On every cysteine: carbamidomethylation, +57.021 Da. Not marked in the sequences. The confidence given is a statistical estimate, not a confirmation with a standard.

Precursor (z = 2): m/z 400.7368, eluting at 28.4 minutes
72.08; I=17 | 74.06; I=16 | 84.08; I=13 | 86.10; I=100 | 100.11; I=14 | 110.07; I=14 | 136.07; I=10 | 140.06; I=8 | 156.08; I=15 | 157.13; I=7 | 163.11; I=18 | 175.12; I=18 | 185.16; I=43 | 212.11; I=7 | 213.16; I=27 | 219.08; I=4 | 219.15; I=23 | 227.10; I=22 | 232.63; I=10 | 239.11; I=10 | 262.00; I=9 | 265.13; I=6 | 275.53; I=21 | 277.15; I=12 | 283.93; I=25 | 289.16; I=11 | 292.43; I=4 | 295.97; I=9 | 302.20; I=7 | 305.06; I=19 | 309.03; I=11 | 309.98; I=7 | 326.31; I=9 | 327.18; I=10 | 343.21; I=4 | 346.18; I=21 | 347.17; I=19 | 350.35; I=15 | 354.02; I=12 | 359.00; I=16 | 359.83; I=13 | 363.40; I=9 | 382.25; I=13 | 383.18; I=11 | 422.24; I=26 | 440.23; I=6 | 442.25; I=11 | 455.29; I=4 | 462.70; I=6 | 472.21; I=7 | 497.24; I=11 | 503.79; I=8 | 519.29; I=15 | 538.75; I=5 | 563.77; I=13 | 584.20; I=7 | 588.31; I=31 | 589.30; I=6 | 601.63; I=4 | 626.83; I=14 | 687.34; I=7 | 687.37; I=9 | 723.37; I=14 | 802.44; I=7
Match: LVELGNR
Probability correct: 90%
Other possibilities: LVALDGGR (prob. 5%)
PTMs: none
Calculated mass: 799.4552 Da
Mass error: +4.8 ppm
Intensity explained: 32%
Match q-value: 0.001
Organism: Haloferax mediterranei
Order taken from the database: E3-L4
Labelled peaks (first sequence): {"72.08": "immonium V", "86.10": "immonium L/I", "175.12": "y1", "185.16": "a2", "213.16": "b2", "289.16": "y2", "346.18": "y3", "442.25": "y4-NH3", "455.29": "b4", "588.31": "y5", "687.37": "y6"}

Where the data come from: Species: Haloferax mediterranei ATCC 33500. Sample details: strain: R-4 (ATCC 33500); material: membrane fraction (detergent micelles); genotype: wild type; treatment: anaerobic with 50 mM nitrate (denitrifying); time: 6 days anaerobic incubation; medium: 20% salt water with 0.5% yeast extract; extract: Triton X-100 solubilised membrane proteins; method: reversed-phase peptide LC, positive ESI QTOF, Auto MS/MS. Digestion enzyme: trypsin. Frag. method: CID.